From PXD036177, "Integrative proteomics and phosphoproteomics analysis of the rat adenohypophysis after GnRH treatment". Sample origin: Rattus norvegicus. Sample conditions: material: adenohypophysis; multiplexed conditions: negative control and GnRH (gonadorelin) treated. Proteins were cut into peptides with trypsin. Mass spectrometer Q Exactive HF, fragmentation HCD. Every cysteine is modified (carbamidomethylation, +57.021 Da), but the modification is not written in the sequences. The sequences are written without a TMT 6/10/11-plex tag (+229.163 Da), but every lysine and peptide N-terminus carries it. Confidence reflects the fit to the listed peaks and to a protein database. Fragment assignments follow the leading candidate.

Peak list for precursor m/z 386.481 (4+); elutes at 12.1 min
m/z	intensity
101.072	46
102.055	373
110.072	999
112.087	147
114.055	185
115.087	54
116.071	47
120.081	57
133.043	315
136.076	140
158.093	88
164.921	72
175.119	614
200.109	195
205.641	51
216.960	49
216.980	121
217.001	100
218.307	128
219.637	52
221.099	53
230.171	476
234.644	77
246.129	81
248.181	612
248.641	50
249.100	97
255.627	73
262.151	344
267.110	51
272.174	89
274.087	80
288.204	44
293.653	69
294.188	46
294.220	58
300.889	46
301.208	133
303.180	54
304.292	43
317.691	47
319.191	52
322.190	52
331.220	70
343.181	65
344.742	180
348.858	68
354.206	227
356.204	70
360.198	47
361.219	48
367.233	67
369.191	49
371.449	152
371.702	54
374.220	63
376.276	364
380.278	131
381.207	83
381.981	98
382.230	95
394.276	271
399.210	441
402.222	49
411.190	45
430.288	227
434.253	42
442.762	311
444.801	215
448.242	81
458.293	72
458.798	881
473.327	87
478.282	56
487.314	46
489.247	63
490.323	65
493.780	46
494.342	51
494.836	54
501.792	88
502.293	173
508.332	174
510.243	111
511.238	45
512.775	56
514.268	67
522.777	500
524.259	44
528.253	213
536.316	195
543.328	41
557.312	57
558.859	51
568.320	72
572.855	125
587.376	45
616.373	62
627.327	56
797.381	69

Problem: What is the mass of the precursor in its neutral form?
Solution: The neutral mass is 1541.895 Da, from (m/z − 1.00728) × 4.

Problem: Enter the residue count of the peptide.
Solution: The peptide has 9 residues.

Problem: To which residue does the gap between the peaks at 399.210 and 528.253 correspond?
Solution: Gap of 129.043 observed, consistent with residue mass 129.043 for glutamate (E).

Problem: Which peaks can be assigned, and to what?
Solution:
175.12	y1
262.15	y2
399.21	y3
200.11	y3^2
528.25	y4
627.33	y5
294.22	b1^2
344.74	b2^2
394.28	b3^2
458.80	b4^2
508.33	b5^2
572.86	b6^2
158.09	y1-NH3
510.24	y4-H2O
255.63	y4-H2O^2
381.98	prec-H2O^4
102.06	imm. E
110.07	imm. H
112.09	imm. R-NH3
230.17	whole tag
382.23	prec-H2O^4 iso1

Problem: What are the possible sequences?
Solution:
1) KTVEVEHSR	0.99

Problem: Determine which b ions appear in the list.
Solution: b1, b2, b3, b4, b5 and b6.